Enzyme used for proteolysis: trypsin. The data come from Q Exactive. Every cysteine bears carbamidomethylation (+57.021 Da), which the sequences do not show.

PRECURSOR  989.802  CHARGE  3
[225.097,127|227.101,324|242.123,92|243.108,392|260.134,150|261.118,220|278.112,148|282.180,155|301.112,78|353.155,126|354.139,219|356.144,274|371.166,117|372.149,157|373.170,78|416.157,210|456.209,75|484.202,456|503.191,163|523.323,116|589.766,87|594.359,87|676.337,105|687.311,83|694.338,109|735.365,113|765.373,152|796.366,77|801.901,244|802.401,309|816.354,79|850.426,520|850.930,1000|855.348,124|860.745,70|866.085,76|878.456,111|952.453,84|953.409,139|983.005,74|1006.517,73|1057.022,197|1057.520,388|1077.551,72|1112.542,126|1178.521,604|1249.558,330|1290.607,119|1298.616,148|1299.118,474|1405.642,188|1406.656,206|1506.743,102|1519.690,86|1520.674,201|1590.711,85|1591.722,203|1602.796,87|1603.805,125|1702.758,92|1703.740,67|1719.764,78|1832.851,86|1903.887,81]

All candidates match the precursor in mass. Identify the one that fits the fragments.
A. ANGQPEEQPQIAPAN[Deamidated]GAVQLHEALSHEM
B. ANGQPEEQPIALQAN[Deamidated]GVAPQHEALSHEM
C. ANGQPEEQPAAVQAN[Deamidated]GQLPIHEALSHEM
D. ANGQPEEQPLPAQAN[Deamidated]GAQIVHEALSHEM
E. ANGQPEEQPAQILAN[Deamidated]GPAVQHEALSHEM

Result: B, ANGQPEEQPIALQAN[Deamidated]GVAPQHEALSHEM. Series b and y, matched ions: 9 for A, 20 for B, 9 for C, 11 for D and 13 for E.

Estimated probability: 98%
Annotation: b3-H2O (225.10), internal PE (227.10), b3 (243.11), internal PIA (282.18), b4-H2O (353.16), b4-NH3 (354.14), internal PEE (356.14), b4 (371.17), internal QAN[Deamidated]G (372.15), y3 (416.16), internal QPEE (484.20), y4 (503.19), internal PIALQ (523.32), y10++ (589.77), internal PIALQA (594.36), internal PQHEAL (676.34), y6 (687.31), internal PEEQPI (694.34), y15++ (796.37), y7 (816.35), y18++ (952.45), y8 (953.41), y20++ (1057.52), y21-H2O++ (1112.54), y10 (1178.52), y11 (1249.56), y24-NH3++ (1290.61), y24++ (1299.12), y13 (1405.64), y13 M+1 (1406.66), y14 (1520.67), y15 (1591.72), y16-NH3 (1702.76), y16 (1719.76), y17 (1832.85), y18 (1903.89)